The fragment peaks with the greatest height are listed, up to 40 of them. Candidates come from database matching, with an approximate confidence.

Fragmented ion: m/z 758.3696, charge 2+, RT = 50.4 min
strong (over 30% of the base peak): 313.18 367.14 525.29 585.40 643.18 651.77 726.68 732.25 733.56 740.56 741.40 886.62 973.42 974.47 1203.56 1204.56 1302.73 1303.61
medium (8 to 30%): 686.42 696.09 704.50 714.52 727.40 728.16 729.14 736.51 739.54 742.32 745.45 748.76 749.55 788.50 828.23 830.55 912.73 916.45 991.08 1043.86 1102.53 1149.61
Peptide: NVVTEGETTFAYGK
How sure: 99%
Monoisotopic mass: 1514.7253 Da
Share of listed intensity explained: 51%
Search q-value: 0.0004
Order taken from the database: N1-V2, F10-A11, Y12-K14
Assignments: 313.18 [b3], 367.14 [y3], 525.29 [b5-H2O], 585.40 [y5], 651.77 [y12²⁺], 686.42 [y6], 729.14 [b7], 830.55 [b8], 916.45 [y8], 973.42 [y9], 974.47 [y9 iso1], 1102.53 [y10], 1149.61 [b11], 1203.56 [y11], 1204.56 [y11 iso1], 1302.73 [y12], 1303.61 [y12 iso1]

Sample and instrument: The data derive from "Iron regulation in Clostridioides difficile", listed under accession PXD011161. The sample was obtained from Clostridioides difficile 050-P50-2011. Experimental condition: material: cells (cytoplasmic proteome); genotype: wild type; treatment: high iron; dose: 15 µM iron; time: exponential growth phase; medium: Clostridium difficile minimal medium (CDMM). Digested with trypsin. Spectra from LTQ Orbitrap Elite, fragmentation method CID. Fragment m/z values are accurate only to about 0.5.